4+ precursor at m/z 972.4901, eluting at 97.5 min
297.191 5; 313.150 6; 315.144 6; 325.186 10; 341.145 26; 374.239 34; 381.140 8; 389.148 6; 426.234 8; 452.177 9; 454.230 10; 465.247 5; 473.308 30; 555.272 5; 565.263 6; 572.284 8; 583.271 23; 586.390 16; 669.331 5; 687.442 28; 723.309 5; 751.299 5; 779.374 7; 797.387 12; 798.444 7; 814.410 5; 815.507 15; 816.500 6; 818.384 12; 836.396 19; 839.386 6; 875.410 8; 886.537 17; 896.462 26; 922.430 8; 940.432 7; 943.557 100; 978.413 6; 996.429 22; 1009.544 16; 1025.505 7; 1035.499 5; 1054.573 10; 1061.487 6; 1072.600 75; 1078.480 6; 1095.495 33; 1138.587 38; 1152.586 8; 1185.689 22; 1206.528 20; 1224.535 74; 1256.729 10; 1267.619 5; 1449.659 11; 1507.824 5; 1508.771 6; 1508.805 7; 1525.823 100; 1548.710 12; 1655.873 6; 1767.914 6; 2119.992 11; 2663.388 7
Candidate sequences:
1. EGYKNMLC(+57.02)VEPGAVGTWQVLEPGDALEGAQTIVLGGK (prob. 99%)
Mods: carbamidomethylation on C8; Elemental formula: C171H272N44O55S2; Theoretical neutral mass: 3885.9281 Da; Error: +0.8 ppm; Intensity explained: 75%; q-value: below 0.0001; Protein's organism: Sordaria macrospora; Stretches of unproven order: E1-M6, P11-A13, G15-V19, L20-E21, P22-D24, L34-K37
Peaks accounted for: y4+ (374.239); y5+ (473.308); y6+ (586.390); y7+ (687.442); y8+ (815.507); y9+ (886.537); y10+ (943.557); y11+ (1072.600); y12+ (1185.689); y13+ (1256.729); y16+ (1525.823); y27+ (2663.388); b6+ (723.309); b7+ (836.396); b8+ (996.429); b9+ (1095.495); b10+ (1224.535); b13+ (1449.659); b14+ (1548.710); b19+ (2119.992); y11-H2O+ (1054.573); y16-H2O+ (1507.824); y16-NH3+ (1508.805); b7-H2O+ (818.384); b8-H2O+ (978.413); b9-NH3+ (1078.480); b10-H2O+ (1206.528); int. WQ (315.144); int. PGAV (325.186); int. PGDA (341.145); int. C(+57.02)VE (389.148); int. PGDAL (454.230); int. PGDALE (583.271)

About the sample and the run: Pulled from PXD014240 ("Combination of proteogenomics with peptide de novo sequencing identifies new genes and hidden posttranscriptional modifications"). Origin (species): Sordaria macrospora. Protein cleavage by trypsin.